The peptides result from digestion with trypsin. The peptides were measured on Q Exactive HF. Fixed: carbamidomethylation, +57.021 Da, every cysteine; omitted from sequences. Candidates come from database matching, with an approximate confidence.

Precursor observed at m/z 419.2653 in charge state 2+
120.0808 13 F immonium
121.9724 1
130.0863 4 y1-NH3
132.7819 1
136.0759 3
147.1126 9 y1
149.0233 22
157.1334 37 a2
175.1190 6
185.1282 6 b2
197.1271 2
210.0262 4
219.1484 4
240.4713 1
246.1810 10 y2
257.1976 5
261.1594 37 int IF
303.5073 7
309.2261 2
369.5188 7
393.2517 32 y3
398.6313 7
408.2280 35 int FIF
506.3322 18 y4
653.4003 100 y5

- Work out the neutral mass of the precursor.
  The calculation (m/z − 1.00728) × 2 returns 836.516 Da.

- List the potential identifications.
  AIFIFVK (very strong)

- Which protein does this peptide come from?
  Autophagy-related protein (CHLRE_16g689650v5, A8JB85), residues 79 to 85.

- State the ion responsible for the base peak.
  m/z 653.4003: y5, the last 5 residues (FIFVK), charge 1+.

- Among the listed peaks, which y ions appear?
  y1, y2, y3, y4 and y5.